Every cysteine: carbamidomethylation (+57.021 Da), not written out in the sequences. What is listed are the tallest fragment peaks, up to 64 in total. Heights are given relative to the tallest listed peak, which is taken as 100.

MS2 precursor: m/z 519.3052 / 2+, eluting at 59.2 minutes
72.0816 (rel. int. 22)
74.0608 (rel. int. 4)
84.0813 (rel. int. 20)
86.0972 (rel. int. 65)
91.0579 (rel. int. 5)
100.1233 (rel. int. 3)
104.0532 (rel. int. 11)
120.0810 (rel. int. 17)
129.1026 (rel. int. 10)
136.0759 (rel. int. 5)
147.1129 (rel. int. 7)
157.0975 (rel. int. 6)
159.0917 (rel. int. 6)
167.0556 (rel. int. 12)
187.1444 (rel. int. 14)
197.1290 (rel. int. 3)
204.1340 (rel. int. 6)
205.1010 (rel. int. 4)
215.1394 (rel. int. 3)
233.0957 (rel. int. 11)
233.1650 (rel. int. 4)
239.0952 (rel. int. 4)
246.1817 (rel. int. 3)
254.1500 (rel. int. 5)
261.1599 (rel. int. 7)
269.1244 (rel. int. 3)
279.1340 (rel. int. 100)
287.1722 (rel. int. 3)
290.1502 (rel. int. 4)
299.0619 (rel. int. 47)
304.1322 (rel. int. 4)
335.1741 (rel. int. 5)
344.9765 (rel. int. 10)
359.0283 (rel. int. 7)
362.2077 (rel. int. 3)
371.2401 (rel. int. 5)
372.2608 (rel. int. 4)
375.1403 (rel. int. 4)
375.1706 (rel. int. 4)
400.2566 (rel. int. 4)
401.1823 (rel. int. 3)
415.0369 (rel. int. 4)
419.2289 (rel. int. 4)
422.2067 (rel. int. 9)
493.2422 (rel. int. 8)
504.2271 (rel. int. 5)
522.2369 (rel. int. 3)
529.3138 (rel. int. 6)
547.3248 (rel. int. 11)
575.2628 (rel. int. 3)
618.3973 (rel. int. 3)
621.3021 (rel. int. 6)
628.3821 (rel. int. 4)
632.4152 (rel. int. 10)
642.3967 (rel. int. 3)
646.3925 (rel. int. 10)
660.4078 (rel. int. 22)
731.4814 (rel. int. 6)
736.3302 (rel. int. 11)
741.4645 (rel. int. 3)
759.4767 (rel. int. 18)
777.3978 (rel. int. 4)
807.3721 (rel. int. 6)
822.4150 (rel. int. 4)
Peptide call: KGTIFIVPY 0.98
PTMs: none; Formula: C52H80N10O12; Calculated monoisotopic mass: 1036.5957 Da; Precursor error: +0.1 ppm; Intensity explained: 58%; Specificity: one end was not made by the enzyme
Fragment assignments:
ion	m/z
y2	279.1340
b3	287.1722
b4	400.2566
b5	547.3248
b6	660.4078
b7	759.4767
b5-H2O	529.3138
b6-H2O	642.3967
b7-H2O	741.4645
b7-H2O++	371.2401
a4	372.2608
a6	632.4152
a7	731.4814
internal-TI-CO	187.1444
internal-VP	197.1290
internal-TI	215.1394
internal-IF-CO	233.1650
internal-IF	261.1599
internal-TIF	362.2077
internal-GTIF	419.2289
V immonium	72.0816
T immonium	74.0608
K-NH3 immonium	84.0813
L/I immonium	86.0972
F immonium	120.0810
Y immonium	136.0759

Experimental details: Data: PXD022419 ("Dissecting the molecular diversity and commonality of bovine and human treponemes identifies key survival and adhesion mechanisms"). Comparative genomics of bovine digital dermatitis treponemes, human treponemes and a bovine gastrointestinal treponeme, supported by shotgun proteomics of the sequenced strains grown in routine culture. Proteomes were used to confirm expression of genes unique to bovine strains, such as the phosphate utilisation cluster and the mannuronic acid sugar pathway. Conditions of this sample: organism: Treponema phagedenis; material: cell pellet. Proteins were proteolysed with trypsin. What were the spectra measured on? Q Exactive.